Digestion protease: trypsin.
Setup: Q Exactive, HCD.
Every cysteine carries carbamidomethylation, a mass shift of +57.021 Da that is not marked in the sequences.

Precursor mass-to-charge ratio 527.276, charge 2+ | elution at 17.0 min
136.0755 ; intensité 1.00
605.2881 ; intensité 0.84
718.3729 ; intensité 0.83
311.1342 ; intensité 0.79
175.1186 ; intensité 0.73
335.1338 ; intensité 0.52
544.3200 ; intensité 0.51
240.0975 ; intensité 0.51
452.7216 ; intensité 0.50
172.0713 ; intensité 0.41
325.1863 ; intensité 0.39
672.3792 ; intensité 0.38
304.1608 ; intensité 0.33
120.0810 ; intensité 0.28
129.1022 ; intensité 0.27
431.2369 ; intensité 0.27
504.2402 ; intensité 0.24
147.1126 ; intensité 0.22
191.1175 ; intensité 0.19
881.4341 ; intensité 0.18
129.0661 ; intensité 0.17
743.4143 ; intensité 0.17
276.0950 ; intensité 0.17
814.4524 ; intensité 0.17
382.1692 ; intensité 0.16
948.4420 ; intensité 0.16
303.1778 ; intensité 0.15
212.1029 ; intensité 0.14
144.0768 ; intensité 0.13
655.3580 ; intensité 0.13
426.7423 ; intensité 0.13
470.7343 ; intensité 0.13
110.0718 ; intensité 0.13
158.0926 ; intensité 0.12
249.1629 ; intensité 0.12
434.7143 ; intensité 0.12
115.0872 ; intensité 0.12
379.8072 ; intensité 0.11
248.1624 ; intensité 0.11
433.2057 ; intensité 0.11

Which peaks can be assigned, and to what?
y1-17 at 158.0926, y1 at 175.1186, a2 at 212.1029, b2 at 240.0975, y2 at 303.1778, b3 at 311.1342, b4 at 382.1692, y3 at 431.2369, y4 at 544.3200, y5-17 at 655.3580, y5 at 672.3792, y6 at 743.4143, y7 at 814.4524

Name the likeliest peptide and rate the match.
{"(pyro)-QQAAQLQQR": "99%"}